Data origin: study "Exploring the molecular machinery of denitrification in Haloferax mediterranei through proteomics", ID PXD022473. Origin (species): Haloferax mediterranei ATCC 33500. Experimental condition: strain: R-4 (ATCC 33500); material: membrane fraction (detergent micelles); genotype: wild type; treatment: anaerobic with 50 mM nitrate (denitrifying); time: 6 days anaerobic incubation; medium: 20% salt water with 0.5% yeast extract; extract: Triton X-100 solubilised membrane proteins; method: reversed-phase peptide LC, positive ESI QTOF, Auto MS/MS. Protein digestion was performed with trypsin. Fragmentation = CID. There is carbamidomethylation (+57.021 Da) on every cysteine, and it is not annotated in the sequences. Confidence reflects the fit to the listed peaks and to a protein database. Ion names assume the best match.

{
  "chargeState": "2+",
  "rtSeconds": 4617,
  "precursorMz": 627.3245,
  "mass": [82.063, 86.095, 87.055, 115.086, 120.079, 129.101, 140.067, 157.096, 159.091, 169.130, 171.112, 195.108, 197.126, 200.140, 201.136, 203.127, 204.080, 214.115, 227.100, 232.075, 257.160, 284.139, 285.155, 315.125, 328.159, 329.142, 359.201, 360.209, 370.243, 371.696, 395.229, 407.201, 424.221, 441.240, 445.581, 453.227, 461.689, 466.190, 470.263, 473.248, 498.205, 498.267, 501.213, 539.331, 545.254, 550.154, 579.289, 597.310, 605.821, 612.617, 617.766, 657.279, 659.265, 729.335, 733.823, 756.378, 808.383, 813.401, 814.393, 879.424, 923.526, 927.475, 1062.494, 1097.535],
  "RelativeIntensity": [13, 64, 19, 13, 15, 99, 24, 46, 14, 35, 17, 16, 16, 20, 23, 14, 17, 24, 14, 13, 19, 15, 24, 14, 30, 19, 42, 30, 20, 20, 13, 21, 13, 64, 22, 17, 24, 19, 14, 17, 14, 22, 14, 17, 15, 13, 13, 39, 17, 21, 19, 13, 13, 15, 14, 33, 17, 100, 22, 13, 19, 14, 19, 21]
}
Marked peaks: 359.201 [y3+] | 473.248 [y4+] | 756.378 [y6+] | 813.401 [y7+] | 407.201 [y7++] | 1097.535 [y10+] | 157.096 [b1+] | 214.115 [b2+] | 328.159 [b3+] | 441.240 [b4+] | 498.267 [b5+] | 424.221 [b4-NH3+] | 1062.494 [b10-NH3+] | 129.101 [a1+] | 171.112 [internal LG] | 284.139 [internal PW] | 285.155 [internal GNL] | 86.095 [imm L/I] | 87.055 [imm N] | 159.091 [imm W]
Top candidate: [+43.0058]-IGNLGPWNPSR
Probability: 0.90
Modifications: carbamylation on the N-terminus
Chemical formula: C55H84N18O16
Calculated monoisotopic mass: 1252.6313 Da
Precursor error: +2.5 ppm
Share of listed intensity explained: 47%
Bond coverage: 7 of 10
Protein match: Large ribosomal subunit protein uL3 (rplC, I3R7Q9)
Position in protein: 237-247
Protein's organism: Haloferax mediterranei